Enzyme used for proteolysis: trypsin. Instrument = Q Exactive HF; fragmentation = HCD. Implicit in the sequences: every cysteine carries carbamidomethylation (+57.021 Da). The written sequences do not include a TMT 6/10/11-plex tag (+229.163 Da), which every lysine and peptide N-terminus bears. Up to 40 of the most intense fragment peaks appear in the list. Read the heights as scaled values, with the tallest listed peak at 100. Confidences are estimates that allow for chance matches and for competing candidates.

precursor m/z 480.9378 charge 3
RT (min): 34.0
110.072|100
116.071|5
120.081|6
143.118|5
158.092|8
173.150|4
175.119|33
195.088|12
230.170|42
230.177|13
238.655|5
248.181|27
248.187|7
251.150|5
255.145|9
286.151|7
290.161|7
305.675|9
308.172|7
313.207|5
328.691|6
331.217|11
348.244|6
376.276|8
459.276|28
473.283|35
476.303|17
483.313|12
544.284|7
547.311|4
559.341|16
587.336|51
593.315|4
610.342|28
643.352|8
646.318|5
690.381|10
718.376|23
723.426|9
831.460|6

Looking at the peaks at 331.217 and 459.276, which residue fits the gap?
Gap 128.059: glutamine (Q), residue mass 128.059.

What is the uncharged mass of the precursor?
Subtract 1.00728 from the m/z and multiply the result by 3: 1439.792 Da.

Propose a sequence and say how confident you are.
TQQMLHGLQR
Probability: 0.99

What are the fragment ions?
175.119,y1+
473.283,y4+
610.342,y5+
305.675,y5++
723.426,y6+
331.217,b1+
459.276,b2+
587.336,b3+
718.376,b4+
831.460,b5+
158.092,y1-NH3+
286.151,y2-NH3+
593.315,y5-NH3+
559.341,a3+
690.381,a4+
195.088,HG internal
251.150,LH internal
308.172,LHG internal
110.072,H immonium
230.170,intact tag

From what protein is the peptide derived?
Double-strand-break repair protein rad21 homolog (RAD21, O60216), residues 560 to 569.

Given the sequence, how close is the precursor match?
By calculation the m/z is 480.9363, which means an error of +3.2 ppm.